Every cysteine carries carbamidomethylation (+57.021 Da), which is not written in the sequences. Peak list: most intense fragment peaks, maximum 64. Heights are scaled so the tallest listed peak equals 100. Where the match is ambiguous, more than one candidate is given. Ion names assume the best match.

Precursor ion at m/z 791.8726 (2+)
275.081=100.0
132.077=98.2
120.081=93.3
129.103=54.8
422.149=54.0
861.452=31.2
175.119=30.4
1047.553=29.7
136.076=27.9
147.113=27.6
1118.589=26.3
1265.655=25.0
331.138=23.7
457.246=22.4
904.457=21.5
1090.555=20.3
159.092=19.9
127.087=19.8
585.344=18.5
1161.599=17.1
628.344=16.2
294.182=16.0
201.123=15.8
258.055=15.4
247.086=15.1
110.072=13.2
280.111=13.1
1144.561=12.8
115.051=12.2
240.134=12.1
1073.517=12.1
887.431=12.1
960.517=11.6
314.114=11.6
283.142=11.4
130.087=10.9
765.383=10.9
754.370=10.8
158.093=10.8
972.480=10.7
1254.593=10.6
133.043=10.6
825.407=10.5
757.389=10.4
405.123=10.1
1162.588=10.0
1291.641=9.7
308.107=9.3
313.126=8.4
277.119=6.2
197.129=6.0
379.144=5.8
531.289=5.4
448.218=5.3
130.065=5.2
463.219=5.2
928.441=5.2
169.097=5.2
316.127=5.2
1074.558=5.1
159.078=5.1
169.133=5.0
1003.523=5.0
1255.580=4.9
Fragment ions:
mz,ion
147.113,y(1)
294.182,y(2)
457.246,y(3)
628.344,y(4)
757.389,y(5)
904.457,y(6)
1003.523,y(7)
1090.555,y(8)
1161.599,y(9)
275.081,b(2)
422.149,b(3)
129.103,y(1)-H2O
130.087,y(1)-NH3
887.431,y(6)-NH3
1073.517,y(8)-NH3
1144.561,y(9)-NH3
1291.641,y(10)-NH3
258.055,b(2)-NH3
405.123,b(3)-NH3
247.086,a(2)
159.078,int(AS)
277.119,int(FE)
280.111,int(CF-CO)
308.107,int(CF)
379.144,int(CFA)
448.218,int(FEK[Carbamyl])
463.219,int(SVFE)
120.081,immonium F
133.043,immonium C(cam)
136.076,immonium Y
Proposed peptide: NCFASVFEK[Carbamyl]YFK
Certainty: 90%
Other possibilities: n/a
Formula: C74H103N17O20S | Precursor mass error: +1.3 ppm | Share of listed intensity explained: 54% | Backbone bonds with an ion: 10 of 11 | Source protein: Arp2/3 complex 34 kDa subunit (DPMN_062582, A0A9D4C9Z3) | Measured neutral mass: 1581.731 Da

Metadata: Taxonomy: Dreissena polymorpha. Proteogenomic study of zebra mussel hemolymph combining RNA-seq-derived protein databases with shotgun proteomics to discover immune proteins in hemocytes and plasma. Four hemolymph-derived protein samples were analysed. Proteins were proteolysed with trypsin. Analysis was carried out on Q Exactive.